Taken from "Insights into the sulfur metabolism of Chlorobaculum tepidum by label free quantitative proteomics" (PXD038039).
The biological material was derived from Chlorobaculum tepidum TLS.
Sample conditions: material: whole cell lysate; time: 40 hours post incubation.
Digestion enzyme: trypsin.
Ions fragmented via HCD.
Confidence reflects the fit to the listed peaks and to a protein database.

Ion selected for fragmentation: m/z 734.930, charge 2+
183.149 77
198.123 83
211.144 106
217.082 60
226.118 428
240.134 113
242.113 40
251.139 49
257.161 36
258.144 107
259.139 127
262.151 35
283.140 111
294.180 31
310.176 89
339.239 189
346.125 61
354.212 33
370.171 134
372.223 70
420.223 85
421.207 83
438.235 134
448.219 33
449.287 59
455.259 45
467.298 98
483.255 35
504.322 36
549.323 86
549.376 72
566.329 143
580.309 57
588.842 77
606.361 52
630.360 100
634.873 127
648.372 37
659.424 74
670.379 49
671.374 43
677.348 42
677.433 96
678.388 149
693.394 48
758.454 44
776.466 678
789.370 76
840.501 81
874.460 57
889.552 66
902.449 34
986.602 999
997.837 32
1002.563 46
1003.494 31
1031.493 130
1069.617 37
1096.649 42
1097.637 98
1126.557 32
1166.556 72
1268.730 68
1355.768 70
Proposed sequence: ISGPQPLPLKQYK
P(correct): 0.99
Formula: C69H113N17O18; Theoretical neutral mass: 1467.8449 Da; Explained intensity: 75%; Bond coverage: 9 of 12; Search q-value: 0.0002; Source protein: Cytochrome b6-f complex iron-sulfur subunit (petC, Q9F722); Protein positions: 156-168; Organism: Chlorobaculum tepidum; Measured neutral mass: 1467.845 Da; Stretches of unproven order: P4-Q5, P8-L9, Y12-K13
Explained peaks: internal PL-CO (183.149), internal PQ-CO (198.123), internal PL (211.144), internal PQ (226.118), b3-H2O (240.134), internal SGP (242.113), internal KQ (257.161), b3 (258.144), internal GPQ (283.140), y2 (310.176), internal PLK (339.239), internal SGPQ (370.171), y3-H2O (420.223), y3-NH3 (421.207), y3 (438.235), a5 (455.259), internal PLKQ (467.298), b5 (483.255), y9-NH3++ (549.323), internal PLPLK (549.376), y4 (566.329), b6 (580.309), y10++ (606.361), internal PLKQY (630.360), y11++ (634.873), internal PLPLKQ (677.433), y12++ (678.388), b7 (693.394), y6 (776.466), y7 (889.552), y8 (986.602), y9-NH3 (1097.637), y11 (1268.730), y12 (1355.768)